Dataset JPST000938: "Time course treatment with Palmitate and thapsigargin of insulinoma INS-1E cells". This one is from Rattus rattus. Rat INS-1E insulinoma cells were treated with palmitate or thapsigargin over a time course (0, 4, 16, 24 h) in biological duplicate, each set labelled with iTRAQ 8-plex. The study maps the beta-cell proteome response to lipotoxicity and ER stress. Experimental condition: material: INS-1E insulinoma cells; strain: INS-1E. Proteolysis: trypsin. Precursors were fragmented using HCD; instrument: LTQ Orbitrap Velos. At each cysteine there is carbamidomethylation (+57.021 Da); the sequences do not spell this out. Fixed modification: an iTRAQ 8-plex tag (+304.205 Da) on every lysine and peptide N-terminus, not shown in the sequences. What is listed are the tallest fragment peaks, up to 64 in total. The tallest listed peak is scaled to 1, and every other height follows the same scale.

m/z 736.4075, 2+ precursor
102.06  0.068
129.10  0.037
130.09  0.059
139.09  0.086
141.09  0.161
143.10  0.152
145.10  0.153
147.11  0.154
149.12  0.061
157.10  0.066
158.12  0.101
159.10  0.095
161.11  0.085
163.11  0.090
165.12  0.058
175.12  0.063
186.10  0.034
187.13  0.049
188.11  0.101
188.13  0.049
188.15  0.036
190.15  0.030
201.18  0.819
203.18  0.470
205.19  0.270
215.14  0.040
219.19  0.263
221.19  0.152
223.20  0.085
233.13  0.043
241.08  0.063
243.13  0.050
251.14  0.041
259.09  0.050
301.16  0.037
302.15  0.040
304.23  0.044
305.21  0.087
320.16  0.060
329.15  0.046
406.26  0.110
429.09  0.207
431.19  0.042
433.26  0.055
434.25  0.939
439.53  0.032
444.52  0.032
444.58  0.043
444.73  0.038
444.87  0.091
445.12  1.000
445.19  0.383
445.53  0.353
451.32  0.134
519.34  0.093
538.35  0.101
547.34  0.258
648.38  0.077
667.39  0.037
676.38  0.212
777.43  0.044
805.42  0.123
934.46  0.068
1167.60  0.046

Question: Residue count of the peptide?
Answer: It contains 7 residues.

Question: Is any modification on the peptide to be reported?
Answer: No modification to report.

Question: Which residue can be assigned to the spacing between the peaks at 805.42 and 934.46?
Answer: The peaks are 129.04 apart, matching glutamate (E) with residue mass 129.04.

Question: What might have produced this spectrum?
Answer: ELEEESK
Certainty: 0.99

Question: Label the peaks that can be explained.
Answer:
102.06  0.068 immonium E
129.10  0.037 none
130.09  0.059 none
139.09  0.086 none
141.09  0.161 none
143.10  0.152 none
145.10  0.153 none
147.11  0.154 none
149.12  0.061 none
157.10  0.066 none
158.12  0.101 none
159.10  0.095 none
161.11  0.085 none
163.11  0.090 none
165.12  0.058 none
175.12  0.063 none
186.10  0.034 none
187.13  0.049 none
188.11  0.101 none
188.13  0.049 none
188.15  0.036 none
190.15  0.030 none
201.18  0.819 none
203.18  0.470 none
205.19  0.270 none
215.14  0.040 none
219.19  0.263 none
221.19  0.152 none
223.20  0.085 none
233.13  0.043 none
241.08  0.063 none
243.13  0.050 none
251.14  0.041 none
259.09  0.050 none
301.16  0.037 none
302.15  0.040 none
304.23  0.044 none
305.21  0.087 tag ion
320.16  0.060 none
329.15  0.046 none
406.26  0.110 a1
429.09  0.207 none
431.19  0.042 none
433.26  0.055 none
434.25  0.939 b1
439.53  0.032 none
444.52  0.032 none
444.58  0.043 none
444.73  0.038 none
444.87  0.091 none
445.12  1.000 none
445.19  0.383 none
445.53  0.353 none
451.32  0.134 y1
519.34  0.093 a2
538.35  0.101 y2
547.34  0.258 b2
648.38  0.077 a3
667.39  0.037 y3
676.38  0.212 b3
777.43  0.044 a4
805.42  0.123 b4
934.46  0.068 b5
1167.60  0.046 none